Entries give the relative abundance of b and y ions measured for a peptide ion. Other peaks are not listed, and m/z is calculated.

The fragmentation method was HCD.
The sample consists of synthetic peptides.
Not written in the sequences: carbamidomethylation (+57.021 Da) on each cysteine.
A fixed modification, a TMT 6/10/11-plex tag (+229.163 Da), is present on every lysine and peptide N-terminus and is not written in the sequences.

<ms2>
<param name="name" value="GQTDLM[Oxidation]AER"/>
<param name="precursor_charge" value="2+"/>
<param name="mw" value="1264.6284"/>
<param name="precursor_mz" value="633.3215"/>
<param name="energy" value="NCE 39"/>
<peaks>
  <p mz="175.1190" height="57.0" ann="y1"/>
  <p mz="287.1917" height="8.0" ann="b1"/>
  <p mz="304.1616" height="6.0" ann="y2"/>
  <p mz="375.1987" height="8.0" ann="y3"/>
  <p mz="415.2502" height="11.0" ann="b2"/>
  <p mz="516.2979" height="9.0" ann="b3"/>
  <p mz="631.3249" height="100.0" ann="b4"/>
  <p mz="635.3181" height="11.0" ann="y5"/>
  <p mz="744.4089" height="31.0" ann="b5"/>
  <p mz="891.4443" height="4.0" ann="b6"/>
  <p mz="1091.5240" height="4.0" ann="b8"/>
</peaks>
</ms2>

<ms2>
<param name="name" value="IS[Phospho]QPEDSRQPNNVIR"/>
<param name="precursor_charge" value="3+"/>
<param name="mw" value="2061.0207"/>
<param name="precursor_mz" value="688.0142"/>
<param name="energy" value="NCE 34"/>
<peaks>
  <p mz="175.1190" height="24.0" ann="y1"/>
  <p mz="288.2030" height="2.0" ann="y2"/>
  <p mz="343.2543" height="8.0" ann="b1"/>
  <p mz="356.7086" height="3.0" ann="y6^2"/>
  <p mz="387.2714" height="1.0" ann="y3"/>
  <p mz="498.7885" height="2.0" ann="y8^2"/>
  <p mz="501.3144" height="2.0" ann="y4"/>
  <p mz="510.2526" height="1.0" ann="b2"/>
  <p mz="542.3045" height="100.0" ann="y9^2"/>
  <p mz="599.8180" height="9.0" ann="y10^2"/>
  <p mz="615.3573" height="1.0" ann="y5"/>
  <p mz="712.4100" height="13.0" ann="y6"/>
  <p mz="712.8657" height="9.0" ann="y12^2"/>
  <p mz="776.8950" height="5.0" ann="y13^2"/>
  <p mz="838.3856" height="3.0" ann="b12^2"/>
  <p mz="840.4686" height="6.0" ann="y7"/>
  <p mz="887.9197" height="1.0" ann="b13^2"/>
  <p mz="979.4335" height="6.0" ann="b6"/>
</peaks>
</ms2>

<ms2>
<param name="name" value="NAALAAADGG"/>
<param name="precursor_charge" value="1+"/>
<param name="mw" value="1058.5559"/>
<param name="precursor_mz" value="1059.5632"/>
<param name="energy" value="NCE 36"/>
<peaks>
  <p mz="248.0877" height="1.0" ann="y3"/>
  <p mz="344.2131" height="33.0" ann="b1"/>
  <p mz="415.2502" height="55.0" ann="b2"/>
  <p mz="486.2874" height="100.0" ann="b3"/>
  <p mz="599.3714" height="61.0" ann="b4"/>
  <p mz="670.4086" height="47.0" ann="b5"/>
  <p mz="741.4457" height="19.0" ann="b6"/>
  <p mz="812.4828" height="5.0" ann="b7"/>
  <p mz="927.5097" height="7.0" ann="b8"/>
</peaks>
</ms2>

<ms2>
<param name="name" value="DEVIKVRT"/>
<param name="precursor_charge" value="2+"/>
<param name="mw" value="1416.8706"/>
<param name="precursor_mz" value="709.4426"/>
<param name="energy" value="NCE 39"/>
<peaks>
  <p mz="120.0655" height="6.0" ann="y1"/>
  <p mz="276.1666" height="7.0" ann="y2"/>
  <p mz="345.1971" height="100.0" ann="b1"/>
  <p mz="375.2350" height="6.0" ann="y3"/>
  <p mz="472.8264" height="6.0" ann="y6^2"/>
  <p mz="474.2397" height="51.0" ann="b2"/>
  <p mz="522.3287" height="17.0" ann="b5^2"/>
  <p mz="537.3477" height="26.0" ann="y7^2"/>
  <p mz="571.8629" height="12.0" ann="b6^2"/>
  <p mz="573.3082" height="37.0" ann="b3"/>
  <p mz="649.9135" height="21.0" ann="b7^2"/>
  <p mz="686.3922" height="23.0" ann="b4"/>
  <p mz="732.4929" height="6.0" ann="y4"/>
  <p mz="845.5770" height="11.0" ann="y5"/>
  <p mz="944.6454" height="10.0" ann="y6"/>
  <p mz="1043.6501" height="4.0" ann="b5"/>
  <p mz="1073.6880" height="20.0" ann="y7"/>
</peaks>
</ms2>

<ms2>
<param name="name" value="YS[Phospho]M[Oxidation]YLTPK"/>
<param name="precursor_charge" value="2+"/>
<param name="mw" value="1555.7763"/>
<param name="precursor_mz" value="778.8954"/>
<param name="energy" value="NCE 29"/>
<peaks>
  <p mz="376.2757" height="19.0" ann="y1"/>
  <p mz="393.2336" height="24.0" ann="b1"/>
  <p mz="473.3285" height="100.0" ann="y2"/>
  <p mz="560.2319" height="11.0" ann="b2"/>
  <p mz="574.3762" height="29.0" ann="y3"/>
  <p mz="687.4603" height="15.0" ann="y4"/>
  <p mz="850.5236" height="12.0" ann="y5"/>
  <p mz="870.3306" height="6.0" ann="b4"/>
  <p mz="983.4147" height="6.0" ann="b5"/>
  <p mz="997.5590" height="11.0" ann="y6"/>
</peaks>
</ms2>